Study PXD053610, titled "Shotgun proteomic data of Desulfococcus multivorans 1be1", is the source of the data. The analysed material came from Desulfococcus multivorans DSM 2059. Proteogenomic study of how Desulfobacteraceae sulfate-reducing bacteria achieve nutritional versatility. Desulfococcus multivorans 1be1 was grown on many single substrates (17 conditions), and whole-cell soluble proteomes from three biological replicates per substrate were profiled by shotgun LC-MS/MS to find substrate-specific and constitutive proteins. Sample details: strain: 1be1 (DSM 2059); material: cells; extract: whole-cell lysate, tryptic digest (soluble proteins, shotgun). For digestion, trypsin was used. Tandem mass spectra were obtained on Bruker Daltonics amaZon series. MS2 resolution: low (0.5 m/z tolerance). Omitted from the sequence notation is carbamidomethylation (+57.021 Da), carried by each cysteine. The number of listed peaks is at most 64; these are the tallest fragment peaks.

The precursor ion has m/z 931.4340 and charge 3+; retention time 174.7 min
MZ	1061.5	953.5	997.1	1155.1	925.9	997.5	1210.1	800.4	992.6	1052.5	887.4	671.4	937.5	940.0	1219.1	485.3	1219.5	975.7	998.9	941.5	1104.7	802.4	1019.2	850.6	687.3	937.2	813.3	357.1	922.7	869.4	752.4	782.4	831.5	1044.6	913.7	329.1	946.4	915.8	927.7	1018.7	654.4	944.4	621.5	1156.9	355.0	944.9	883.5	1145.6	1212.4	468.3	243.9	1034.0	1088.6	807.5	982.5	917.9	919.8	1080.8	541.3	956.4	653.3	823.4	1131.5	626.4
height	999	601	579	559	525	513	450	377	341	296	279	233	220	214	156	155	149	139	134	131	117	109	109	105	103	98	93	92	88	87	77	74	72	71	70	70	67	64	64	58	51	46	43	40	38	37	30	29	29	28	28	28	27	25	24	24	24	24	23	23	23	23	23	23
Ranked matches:
1. GADIQWESPFGTMMPAYYALHAQAH (0.99)
Mods: none
Elemental formula: C127H178N32O36S2
Error: +10.0 ppm
Intensity explained: 53%
Cleavages seen: 11 of 24
Source protein: propanoyl-CoA C-acyltransferase (dsmv_3735, S7VE61)
Position in protein: 128-152
Observed mass: 2791.280 Da
Explained peaks:
355.0: y3
357.1: b4
468.3: b5-NH3
485.3: b5
621.5: y11^2
653.3: b6-H2O
654.4: b6-NH3
671.4: b6
687.3: y12^2
752.4: y13^2
782.4: b7-H2O
800.4: b7
831.5: y15^2
850.6: y22^3
869.4: b8-H2O
887.4: b8
925.9: prec-H2O^3
953.5: y17^2
997.1: y18^2
1052.5: y19-H2O^2
1061.5: y19^2
1131.5: b10
1219.5: b22^2